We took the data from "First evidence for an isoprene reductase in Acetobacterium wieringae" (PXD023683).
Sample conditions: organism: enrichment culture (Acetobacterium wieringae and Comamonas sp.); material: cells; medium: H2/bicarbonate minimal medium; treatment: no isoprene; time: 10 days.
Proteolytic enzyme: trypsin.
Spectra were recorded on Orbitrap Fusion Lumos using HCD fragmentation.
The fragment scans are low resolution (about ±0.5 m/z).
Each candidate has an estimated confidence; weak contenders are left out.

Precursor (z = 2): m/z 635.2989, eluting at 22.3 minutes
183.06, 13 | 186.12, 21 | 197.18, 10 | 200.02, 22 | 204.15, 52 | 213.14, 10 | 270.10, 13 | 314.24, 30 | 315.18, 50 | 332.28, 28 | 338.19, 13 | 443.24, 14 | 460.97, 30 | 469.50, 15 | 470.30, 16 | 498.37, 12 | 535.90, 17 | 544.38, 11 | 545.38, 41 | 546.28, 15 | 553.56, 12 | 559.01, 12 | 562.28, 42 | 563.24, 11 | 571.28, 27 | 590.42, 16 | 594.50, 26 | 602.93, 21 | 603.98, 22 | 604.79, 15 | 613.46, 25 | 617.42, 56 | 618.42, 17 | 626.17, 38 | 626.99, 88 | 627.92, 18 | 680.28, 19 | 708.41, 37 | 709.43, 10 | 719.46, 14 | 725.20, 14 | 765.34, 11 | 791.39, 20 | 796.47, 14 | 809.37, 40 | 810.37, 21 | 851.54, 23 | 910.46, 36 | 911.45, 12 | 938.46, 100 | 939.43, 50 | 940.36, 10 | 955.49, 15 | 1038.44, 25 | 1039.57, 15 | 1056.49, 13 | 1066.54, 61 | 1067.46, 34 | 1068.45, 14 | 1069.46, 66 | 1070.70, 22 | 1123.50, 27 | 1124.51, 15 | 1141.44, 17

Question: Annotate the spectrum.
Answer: 186.12 = a2 or y2-H2O, 197.18 = b2-NH3, 204.15 = y2, 314.24 = y3-H2O, 315.18 = a3, 332.28 = y3, 443.24 = y4-H2O, 545.38 = b5, 546.28 = b5 M+1, 562.28 = y5, 563.24 = y5 M+1, 626.17 = parent-H2O²⁺, 708.41 = b6, 709.43 = b6 M+1, 791.39 = b7-H2O, 796.47 = y7, 809.37 = b7, 810.37 = b7 M+1, 910.46 = y8-NH3 or a8, 938.46 = b8, 939.43 = b8 M+1, 1056.49 = y9, 1066.54 = b9, 1067.46 = b9 M+1, 1123.50 = b10, 1124.51 = b10 M+1

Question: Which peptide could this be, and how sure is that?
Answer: GREMAYTEQGK
Estimated probability: 99%
Other contenders: none close

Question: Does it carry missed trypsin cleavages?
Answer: 1 missed, following R2.

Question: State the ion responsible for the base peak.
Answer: The peak at m/z 938.46 is b8: the first 8 residues (GREMAYTE), charge 1+.

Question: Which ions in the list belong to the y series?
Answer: y2, y3, y5, y7 and y9.